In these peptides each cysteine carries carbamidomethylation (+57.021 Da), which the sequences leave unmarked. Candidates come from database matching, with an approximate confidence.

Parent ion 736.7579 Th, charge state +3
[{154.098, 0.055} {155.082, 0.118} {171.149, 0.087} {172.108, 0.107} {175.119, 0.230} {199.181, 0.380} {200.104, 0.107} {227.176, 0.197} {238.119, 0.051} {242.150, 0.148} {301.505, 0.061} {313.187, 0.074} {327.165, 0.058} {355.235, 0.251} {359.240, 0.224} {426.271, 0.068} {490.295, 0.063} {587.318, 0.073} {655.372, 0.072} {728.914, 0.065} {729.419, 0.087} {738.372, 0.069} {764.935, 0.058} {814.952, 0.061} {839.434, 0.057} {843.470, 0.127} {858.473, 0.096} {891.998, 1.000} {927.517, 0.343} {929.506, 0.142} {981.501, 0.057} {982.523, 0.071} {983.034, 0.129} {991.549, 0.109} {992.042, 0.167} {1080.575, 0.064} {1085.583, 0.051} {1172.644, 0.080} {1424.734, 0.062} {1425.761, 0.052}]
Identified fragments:
175.119 y1
359.240 y3
728.914 y13^2
814.952 y15^2
843.470 y16^2
891.998 y17^2
991.549 y19^2
227.176 b2
355.235 b3
426.271 b4
839.434 y7-NH3
1080.575 y10-NH3
983.034 y19-NH3^2
199.181 a2
155.082 PG internal
172.108 QA-CO internal
200.104 QA internal
242.150 LQ internal
313.187 LQA internal
327.165 APGT internal
587.318 PGTAFL internal
729.419 y13^2 13C
992.042 y19^2 13C
First choice: LLQAPGTAFLVVAAPERDALR
Estimated probability: 0.99
Modified residues: none; Molecular formula: C100H166N28O28; Mass error: +4.2 ppm; Share of listed intensity explained: 73%; Backbone bonds with an ion: 8 of 20; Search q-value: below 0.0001; Protein's organism: Streptomyces peucetius; Precursor neutral mass: 2207.252 Da; Stretches of unproven order: T7-A8, F9-D18, A19-L20

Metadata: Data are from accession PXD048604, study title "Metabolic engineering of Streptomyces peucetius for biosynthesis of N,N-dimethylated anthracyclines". Species sampled: Streptomyces peucetius subsp. caesius. Digest: trypsin. Data were collected with HCD fragmentation on Q Exactive HF.